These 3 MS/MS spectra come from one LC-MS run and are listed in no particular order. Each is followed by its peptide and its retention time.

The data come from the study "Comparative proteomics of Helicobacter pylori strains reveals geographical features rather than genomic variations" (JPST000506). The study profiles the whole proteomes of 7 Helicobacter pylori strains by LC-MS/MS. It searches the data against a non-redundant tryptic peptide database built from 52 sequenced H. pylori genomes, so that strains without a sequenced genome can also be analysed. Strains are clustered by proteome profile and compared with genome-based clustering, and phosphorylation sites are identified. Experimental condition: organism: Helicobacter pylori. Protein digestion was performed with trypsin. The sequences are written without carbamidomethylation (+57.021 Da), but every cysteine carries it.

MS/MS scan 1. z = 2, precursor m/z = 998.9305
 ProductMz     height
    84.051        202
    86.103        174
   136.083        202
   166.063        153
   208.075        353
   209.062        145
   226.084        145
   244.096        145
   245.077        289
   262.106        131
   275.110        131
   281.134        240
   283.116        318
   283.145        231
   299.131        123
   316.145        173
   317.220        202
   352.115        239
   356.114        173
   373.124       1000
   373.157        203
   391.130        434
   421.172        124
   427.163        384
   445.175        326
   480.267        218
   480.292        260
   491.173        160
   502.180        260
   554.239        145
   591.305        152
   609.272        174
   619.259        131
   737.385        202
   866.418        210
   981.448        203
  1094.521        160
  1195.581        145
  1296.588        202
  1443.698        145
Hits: {"ENM[+15.9949]YFTTIDEQEYGIK": "99%"}
Fragment annotation:
b2-H2O	226.084
b2	244.096
DE internal	245.077
y3	317.220
b3-H2O	373.124
b3	391.130
QEY internal	421.172
y4	480.292
DEQE internal	502.180
y5-H2O	591.305
y6	737.385
y7	866.418
y8	981.448
y9	1094.521
y10	1195.581
y11	1296.588
y12	1443.698
RT: 90.2 min

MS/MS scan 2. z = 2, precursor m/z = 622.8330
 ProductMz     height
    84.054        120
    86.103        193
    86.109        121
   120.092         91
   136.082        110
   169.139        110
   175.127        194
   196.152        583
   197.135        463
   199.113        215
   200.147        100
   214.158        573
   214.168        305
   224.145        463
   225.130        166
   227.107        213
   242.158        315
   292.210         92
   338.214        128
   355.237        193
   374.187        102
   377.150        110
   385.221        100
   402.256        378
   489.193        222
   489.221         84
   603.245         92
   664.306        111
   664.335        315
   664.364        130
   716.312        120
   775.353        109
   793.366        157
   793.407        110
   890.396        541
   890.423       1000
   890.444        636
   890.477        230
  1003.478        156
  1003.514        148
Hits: {"QLIPEFDNIR": "99%"}
Fragment annotation:
y1	175.127
a2	214.158
b2-H2O	224.145
b2-NH3	225.130
b2	242.158
b3-NH3	338.214
b3	355.237
FDN internal	377.150
y3-NH3	385.221
y3	402.256
PEFDN internal	603.245
y5	664.335
y6-H2O	775.353
y6	793.366
y7	890.444
y8	1003.514
RT: 99.8 min

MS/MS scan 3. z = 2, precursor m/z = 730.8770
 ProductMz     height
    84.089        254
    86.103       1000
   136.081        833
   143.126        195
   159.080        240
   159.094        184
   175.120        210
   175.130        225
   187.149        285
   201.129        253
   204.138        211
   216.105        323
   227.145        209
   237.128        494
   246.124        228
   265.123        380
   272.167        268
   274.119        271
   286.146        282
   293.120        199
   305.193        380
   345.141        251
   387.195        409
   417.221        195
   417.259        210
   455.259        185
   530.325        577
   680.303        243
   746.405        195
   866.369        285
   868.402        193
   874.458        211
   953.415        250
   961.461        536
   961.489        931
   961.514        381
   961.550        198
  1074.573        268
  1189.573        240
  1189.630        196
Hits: {"TGLDISQTDIIER": "99%"}
Fragment annotation:
b2	159.080
y1	175.120
b3	272.167
y2-H2O	286.146
QTD internal	345.141
b4	387.195
y3	417.259
y4	530.325
y6	746.405
y7	874.458
y8	961.489
y9	1074.573
y10	1189.630
RT: 63.2 min